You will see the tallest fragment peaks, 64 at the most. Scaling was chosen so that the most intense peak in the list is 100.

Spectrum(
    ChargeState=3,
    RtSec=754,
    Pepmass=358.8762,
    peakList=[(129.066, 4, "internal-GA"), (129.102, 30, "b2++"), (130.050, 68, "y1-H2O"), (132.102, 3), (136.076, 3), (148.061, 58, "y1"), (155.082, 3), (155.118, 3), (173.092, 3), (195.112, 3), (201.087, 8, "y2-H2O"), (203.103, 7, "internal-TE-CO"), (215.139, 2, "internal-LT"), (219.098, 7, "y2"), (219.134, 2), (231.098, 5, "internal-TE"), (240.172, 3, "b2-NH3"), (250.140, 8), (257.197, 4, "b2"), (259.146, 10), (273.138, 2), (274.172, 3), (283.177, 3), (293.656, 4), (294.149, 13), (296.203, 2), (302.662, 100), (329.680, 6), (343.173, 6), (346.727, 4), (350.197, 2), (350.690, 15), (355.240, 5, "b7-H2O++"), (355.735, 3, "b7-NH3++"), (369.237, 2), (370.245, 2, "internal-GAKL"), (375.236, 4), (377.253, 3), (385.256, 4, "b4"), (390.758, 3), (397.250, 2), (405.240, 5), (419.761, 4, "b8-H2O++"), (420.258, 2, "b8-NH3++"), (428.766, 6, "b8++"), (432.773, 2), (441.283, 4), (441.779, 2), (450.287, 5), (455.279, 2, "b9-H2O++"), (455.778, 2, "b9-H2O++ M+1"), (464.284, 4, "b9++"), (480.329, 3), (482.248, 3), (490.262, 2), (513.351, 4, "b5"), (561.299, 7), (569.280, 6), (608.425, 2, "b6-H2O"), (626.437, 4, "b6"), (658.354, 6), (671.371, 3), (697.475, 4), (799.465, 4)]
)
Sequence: KKGAKLTEAE
How sure: confident
Modifications: none
Calculated mass: 1073.6081 Da
Precursor error: -1.2 ppm
Residues whose order the peaks leave open: G3-A4, T7-E8

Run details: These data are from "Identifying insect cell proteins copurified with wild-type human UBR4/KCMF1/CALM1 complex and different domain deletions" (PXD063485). Taxonomy: Trichoplusia ni. The sample: strain: High Five cells; material: purified recombinant human UBR4/KCMF1/CALM1 complex with copurified insect proteins; extract: HisTrap affinity and size-exclusion purification. Digestion: Asp-N. Acquisition: HCD on Orbitrap Exploris 480.